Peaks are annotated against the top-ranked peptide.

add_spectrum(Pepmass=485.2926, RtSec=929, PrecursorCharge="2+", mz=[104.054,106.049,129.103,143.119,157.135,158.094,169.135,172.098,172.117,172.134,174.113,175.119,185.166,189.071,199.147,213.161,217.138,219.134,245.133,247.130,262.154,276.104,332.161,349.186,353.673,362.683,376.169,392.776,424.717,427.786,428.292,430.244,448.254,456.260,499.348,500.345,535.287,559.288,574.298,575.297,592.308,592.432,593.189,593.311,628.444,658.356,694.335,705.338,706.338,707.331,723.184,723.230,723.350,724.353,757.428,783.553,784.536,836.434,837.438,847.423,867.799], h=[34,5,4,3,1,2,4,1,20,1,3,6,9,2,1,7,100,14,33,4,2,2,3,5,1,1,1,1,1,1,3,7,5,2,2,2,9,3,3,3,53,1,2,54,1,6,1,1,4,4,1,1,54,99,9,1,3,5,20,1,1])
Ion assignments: 175.119 (y1); 430.244 (y4); 559.288 (y5); 658.356 (y6); 757.428 (y7); 213.161 (b2); 158.094 (y1-17); 185.166 (a2)
Suggested sequence: VLVVEPGTR (0.90)
Chemical formula: C43H76N12O13
Calculated mass: 968.5655 Da
Error: +5.3 ppm
Intensity explained: 8%
Cleavages seen: 5 of 8
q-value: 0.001
Measured neutral mass: 968.571 Da
Stretches of unproven order: V1-L2, P6-T8
Likely co-fragmented peptide: MLMGSVSSR [z=2] - 245.133 (b2); 262.154 (y2); 349.186 (y3); 448.254 (y4); 535.287 (y5); 592.308 (y6); 723.350 (y7); 836.434 (y8)

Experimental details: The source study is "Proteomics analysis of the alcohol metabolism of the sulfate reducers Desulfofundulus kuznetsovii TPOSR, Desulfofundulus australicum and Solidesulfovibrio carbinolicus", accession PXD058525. The proteins had been digested by trypsin. Peptides were fragmented with HCD and the spectra were recorded on Orbitrap Exploris 480.